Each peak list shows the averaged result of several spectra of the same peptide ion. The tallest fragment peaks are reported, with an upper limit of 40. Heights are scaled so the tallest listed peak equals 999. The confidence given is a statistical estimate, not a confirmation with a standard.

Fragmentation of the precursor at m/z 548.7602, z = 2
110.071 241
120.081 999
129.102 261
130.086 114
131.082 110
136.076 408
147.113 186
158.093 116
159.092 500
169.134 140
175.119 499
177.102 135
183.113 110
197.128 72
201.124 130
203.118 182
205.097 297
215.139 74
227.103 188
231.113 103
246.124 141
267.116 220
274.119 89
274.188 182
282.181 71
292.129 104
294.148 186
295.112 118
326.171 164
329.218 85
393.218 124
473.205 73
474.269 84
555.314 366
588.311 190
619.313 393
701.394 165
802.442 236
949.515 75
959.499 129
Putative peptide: FGSWPEVM(ox)K (0.99)
Modifications: oxidation on M8
Theoretical neutral mass: 1095.5059 Da
Share of listed intensity explained: 51%
Backbone bonds with an ion: 6 of 8
From protein: Thiosulfate-binding protein (cysP, P16700)
Residues: 312-320
Species: Escherichia coli
Order not fixed by the main ion series: F1-G2, P5-E6
Fragment matches:
  120.081 imm(F)
  129.102 y1-H2O
  130.086 y1-NH3
  147.113 y1
  159.092 imm(W)
  177.102 a2
  205.097 b2
  274.119 b3-H2O
  292.129 b3
  294.148 y2
  326.171 int. PEV
  329.218 y3-CH4SO
  393.218 y3
  473.205 int. PEVM(ox)
  555.314 y5-CH4SO
  619.313 y5

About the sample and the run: This one is from Escherichia coli. MS/MS fragmentation: HCD.